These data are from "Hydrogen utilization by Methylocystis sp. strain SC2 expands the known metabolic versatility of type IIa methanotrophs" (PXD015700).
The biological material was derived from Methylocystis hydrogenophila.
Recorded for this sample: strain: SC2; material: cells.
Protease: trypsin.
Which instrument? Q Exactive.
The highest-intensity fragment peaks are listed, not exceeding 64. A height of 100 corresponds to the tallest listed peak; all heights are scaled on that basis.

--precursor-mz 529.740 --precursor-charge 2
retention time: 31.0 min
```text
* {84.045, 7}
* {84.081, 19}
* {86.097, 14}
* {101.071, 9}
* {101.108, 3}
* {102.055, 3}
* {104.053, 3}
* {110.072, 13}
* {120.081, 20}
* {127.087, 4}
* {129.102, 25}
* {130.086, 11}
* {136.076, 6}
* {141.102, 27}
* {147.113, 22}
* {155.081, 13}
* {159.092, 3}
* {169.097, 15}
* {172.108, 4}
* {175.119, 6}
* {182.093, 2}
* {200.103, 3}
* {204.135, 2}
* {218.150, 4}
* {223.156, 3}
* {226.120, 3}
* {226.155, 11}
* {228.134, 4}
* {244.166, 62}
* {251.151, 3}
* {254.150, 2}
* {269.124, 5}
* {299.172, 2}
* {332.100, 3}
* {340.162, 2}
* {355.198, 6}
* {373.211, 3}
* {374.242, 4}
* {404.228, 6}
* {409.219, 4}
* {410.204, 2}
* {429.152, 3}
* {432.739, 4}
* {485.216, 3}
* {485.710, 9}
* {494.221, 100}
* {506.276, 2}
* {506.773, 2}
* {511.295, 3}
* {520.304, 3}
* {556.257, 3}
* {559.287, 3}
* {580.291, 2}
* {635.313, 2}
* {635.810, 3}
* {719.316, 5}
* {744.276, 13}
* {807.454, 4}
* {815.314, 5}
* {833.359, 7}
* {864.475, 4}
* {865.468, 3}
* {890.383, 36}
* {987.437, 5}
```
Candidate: APGNC[+57.0215]WEPK
How sure: high
Next best: n/a
Elemental formula: C46H67N13O14S
Calculated mass: 1057.4651 Da
Share of listed intensity explained: 74%
Stretches of unproven order: none
Interpreted peaks: {"immonium E-H2O": 84.045, "immonium K-NH3": 84.081, "immonium K": 101.108, "immonium E": 102.055, "int. PG-CO": 127.087, "y1-H2O": 129.102, "y1-NH3": 130.086, "a2": 141.102, "y1": 147.113, "int. PG": 155.081, "immonium W": 159.092, "b2": 169.097, "b3": 226.120, "y2-H2O": 226.155, "y2": 244.166, "int. PGN": 269.124, "int. GNC[+57.0215]": 332.100, "b4": 340.162, "y3-H2O": 355.198, "y3": 373.211, "int. PGNC[+57.0215]": 429.152, "y8-H2O++": 485.216, "y8-NH3++": 485.710, "y8++": 494.221, "y4": 559.287, "y5": 719.316, "int. PGNC[+57.0215]WE": 744.276, "b7": 815.314, "y6": 833.359, "y7": 890.383, "y8": 987.437}